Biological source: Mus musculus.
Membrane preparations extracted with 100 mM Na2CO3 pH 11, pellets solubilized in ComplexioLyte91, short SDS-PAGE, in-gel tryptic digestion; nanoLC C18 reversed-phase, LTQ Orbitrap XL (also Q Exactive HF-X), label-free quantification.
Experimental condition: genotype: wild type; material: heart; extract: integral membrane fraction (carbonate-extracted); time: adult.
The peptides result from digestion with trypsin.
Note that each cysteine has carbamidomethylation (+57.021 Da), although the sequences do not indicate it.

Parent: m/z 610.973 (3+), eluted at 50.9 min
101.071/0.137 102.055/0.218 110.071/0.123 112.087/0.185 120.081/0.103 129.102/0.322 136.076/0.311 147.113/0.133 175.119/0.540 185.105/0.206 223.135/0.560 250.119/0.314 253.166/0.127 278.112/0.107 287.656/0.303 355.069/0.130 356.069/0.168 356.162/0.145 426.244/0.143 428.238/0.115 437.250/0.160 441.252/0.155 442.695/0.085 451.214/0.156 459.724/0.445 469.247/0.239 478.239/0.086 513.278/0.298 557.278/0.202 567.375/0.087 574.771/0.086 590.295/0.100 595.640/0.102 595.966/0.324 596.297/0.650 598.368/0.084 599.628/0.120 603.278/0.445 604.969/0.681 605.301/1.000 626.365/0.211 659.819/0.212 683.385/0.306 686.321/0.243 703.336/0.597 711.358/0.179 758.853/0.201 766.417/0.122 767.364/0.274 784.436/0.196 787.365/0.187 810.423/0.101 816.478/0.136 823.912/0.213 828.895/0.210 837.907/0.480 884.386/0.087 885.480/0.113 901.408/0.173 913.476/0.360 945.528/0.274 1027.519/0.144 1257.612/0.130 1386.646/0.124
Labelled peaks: 175.119 = y(1) | 223.135 = y(3)^2+ | 287.656 = y(4)^2+ | 703.336 = y(5) | 459.724 = y(7)^2+ | 574.771 = y(9)^2+ | 603.278 = y(10)^2+ | 659.819 = y(11)^2+ | 767.364 = y(13)^2+ | 823.912 = y(14)^2+ | 185.105 = b(1) | 426.244 = b(3) | 513.278 = b(4) | 626.365 = b(5) | 683.385 = b(6) | 784.436 = b(7) | 913.476 = b(8) | 1027.519 = b(9) | 1257.612 = b(11) | 1386.646 = b(12) | 828.895 = b(14)^2+ | 428.238 = y(3)-17 | 557.278 = y(4)-17 | 686.321 = y(5)-17 | 787.365 = y(6)-17 | 901.408 = y(7)-17 | 451.214 = y(7)-17^2+ | 758.853 = y(13)-17^2+ | 766.417 = b(7)-18 | 598.368 = a(5) | 885.480 = a(8) | 604.969 = precursor-18^3+ | 605.301 = precursor-17^3+ | 101.071 = imm. Q | 102.055 = imm. E | 112.087 = imm. R-17
Candidate: (+27.99)-RLQSIGTENTEENRR - tentative